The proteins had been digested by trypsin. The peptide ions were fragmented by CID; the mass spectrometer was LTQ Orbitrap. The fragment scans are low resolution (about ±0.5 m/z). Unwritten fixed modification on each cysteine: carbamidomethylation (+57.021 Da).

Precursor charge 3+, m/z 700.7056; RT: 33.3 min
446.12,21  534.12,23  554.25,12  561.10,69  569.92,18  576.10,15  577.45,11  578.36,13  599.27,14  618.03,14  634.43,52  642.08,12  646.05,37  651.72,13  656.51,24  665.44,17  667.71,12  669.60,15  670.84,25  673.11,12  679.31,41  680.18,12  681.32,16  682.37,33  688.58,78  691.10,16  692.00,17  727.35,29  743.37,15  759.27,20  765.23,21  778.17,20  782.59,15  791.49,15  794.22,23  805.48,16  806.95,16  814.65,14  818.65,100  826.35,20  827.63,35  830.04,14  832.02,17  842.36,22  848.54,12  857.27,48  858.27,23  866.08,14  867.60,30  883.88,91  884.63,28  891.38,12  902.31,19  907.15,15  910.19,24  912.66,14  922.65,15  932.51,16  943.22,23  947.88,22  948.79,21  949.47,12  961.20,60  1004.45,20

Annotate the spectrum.
446.12 is y4 | 646.05 is y6 | 832.02 is y8 | 961.20 is y9 | 922.65 is y18^2 | 910.19 is b9 | 634.43 is b13^2 | 778.17 is b16^2 | 827.63 is b17^2 | 561.10 is b12-H2O^2 | 818.65 is b17-H2O^2

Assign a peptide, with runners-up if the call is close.
1. IAAIGQDLQGTAEDATVIDAK (confidence 0.99)

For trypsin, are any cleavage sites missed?
Zero.

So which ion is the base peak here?
That's b17-H2O^2 at m/z 818.65, in other words the first 17 residues (IAAIGQDLQGTAEDATV), charge 2+ after loss of water.

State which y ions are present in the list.
y4, y6, y8, y9 and y18.